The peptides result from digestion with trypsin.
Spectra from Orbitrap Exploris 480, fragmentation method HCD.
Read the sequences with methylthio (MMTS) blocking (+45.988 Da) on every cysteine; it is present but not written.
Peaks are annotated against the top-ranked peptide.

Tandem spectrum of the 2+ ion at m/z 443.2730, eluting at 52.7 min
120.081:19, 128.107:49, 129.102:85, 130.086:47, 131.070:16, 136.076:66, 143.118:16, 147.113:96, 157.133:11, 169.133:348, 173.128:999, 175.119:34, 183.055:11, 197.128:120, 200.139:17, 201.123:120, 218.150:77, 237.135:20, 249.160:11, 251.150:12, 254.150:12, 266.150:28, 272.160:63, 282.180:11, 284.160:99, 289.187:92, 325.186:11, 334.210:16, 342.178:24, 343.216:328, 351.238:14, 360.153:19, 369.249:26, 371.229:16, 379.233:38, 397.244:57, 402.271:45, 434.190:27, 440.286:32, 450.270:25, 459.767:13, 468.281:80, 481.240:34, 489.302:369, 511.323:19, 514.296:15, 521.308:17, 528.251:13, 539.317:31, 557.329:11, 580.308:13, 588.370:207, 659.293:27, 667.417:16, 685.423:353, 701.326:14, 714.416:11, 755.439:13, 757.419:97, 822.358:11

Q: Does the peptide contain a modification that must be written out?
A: No, none.

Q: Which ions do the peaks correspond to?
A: 147.113 (y1) | 218.150 (y2) | 289.187 (y3) | 402.271 (y4) | 489.302 (y5) | 588.370 (y6) | 685.423 (y7) | 343.216 (y7++) | 201.123 (b2) | 397.244 (b4) | 129.102 (y1-H2O) | 130.086 (y1-NH3) | 200.139 (y2-H2O) | 272.160 (y3-NH3) | 667.417 (y7-H2O) | 334.210 (y7-H2O++) | 379.233 (b4-H2O) | 173.128 (a2) | 369.249 (a4) | 169.133 (internal-PV-CO) | 197.128 (internal-PV) | 266.150 (internal-PVS-H2O) | 284.160 (internal-PVS) | 371.229 (internal-VSLA) | 468.281 (internal-PVSLA) | 539.317 (internal-PVSLAA)

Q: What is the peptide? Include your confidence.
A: SIPVSLAAK - near certain

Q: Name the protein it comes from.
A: non-specific serine/threonine protein kinase (AXG93_2587s1380, A0A176WSA1), residues 1030 to 1038.

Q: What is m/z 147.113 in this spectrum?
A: The peak at m/z 147.113 is the ion y1, which here means the last residue (K), charge 1+.

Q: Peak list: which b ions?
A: b2 and b4.